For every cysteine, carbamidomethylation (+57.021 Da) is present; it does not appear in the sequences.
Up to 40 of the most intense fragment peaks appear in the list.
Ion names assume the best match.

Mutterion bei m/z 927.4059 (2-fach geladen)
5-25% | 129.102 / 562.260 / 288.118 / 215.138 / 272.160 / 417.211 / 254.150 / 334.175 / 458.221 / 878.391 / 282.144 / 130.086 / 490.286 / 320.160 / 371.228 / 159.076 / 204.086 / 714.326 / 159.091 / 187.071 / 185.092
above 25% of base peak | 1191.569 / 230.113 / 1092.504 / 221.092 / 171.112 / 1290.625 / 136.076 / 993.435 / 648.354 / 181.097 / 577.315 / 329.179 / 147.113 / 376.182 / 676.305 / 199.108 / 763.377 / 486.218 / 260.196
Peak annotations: 171.112 a2, 181.097 b2-H2O, 147.113 y1, 376.182 y3, 676.305 y5, 199.108 b2, 486.218 b5, 129.102 y1-H2O, 562.260 y4, 288.118 int(TGE), 272.160 a3, 458.221 a5, 282.144 b3-H2O, 130.086 y1-NH3, 714.326 b7, 159.091 imm W
Suggested sequence: PTTGEIDMTTMNWNDK
P(correct): 90%
Modified residues: none; Molecular formula: C77H120N20O29S2; Mass error: +0.1 ppm; Explained intensity: 33%; Cleavages seen: 7 of 15; From protein: Glucose/galactose-binding lipoprotein (HMPREF9195_01199, A0AA87NS62); Location: 50-65; Order taken from the database: P1-T2, T3-E5, I6-D7, M8-M11, N14-D15

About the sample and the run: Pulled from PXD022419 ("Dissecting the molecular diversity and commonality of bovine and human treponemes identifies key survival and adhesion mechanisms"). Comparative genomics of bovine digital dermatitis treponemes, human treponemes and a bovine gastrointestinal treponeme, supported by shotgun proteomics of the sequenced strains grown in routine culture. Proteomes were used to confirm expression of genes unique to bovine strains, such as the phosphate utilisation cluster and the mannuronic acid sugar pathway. The sample: material: cell pellet. Protease used: trypsin. Acquisition instrument: Q Exactive.